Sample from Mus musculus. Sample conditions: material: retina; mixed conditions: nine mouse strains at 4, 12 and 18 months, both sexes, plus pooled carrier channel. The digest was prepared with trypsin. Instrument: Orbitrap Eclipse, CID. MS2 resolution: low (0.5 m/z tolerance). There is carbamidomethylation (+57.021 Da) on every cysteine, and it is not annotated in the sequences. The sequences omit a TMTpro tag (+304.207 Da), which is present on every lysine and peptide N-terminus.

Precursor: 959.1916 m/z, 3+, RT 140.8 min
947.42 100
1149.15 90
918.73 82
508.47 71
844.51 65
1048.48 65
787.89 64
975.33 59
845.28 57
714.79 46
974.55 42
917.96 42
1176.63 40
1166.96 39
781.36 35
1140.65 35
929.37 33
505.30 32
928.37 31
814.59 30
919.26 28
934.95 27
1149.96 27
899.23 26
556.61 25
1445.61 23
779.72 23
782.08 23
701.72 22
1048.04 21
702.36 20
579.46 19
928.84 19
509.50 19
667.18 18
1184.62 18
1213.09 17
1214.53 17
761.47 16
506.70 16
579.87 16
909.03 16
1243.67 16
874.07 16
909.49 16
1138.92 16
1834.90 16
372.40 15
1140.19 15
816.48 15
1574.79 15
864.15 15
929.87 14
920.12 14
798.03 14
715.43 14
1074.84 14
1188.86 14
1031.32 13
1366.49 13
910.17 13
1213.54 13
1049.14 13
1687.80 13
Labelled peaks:
y2	508.47
y3	579.46
y5	781.36
y6	928.37
y8	1188.86
y16²⁺	1031.32
b2	505.30
b5	814.59
b6	929.37
b11	1445.61
b12	1574.79
b12²⁺	787.89
b13	1687.80
b13²⁺	844.51
b14	1834.90
b14²⁺	917.96
b16²⁺	1048.48
b18²⁺	1149.15
b19²⁺	1184.62
b20²⁺	1213.09
b14-H2O²⁺	909.03
b18-H2O²⁺	1140.19
y2 isotope	509.50
Peptide: TVPVLDTNDSVELFIFDSAGK
Confidence: 0.99
PTMs: only the fixed ones
Elemental formula: C118[13C]14H209N25[15N]4O41
Monoisotopic mass: 2874.5512 Da
Backbone bonds with an ion: 12 of 20
Organism: Mus musculus
Measured neutral mass: 2874.553 Da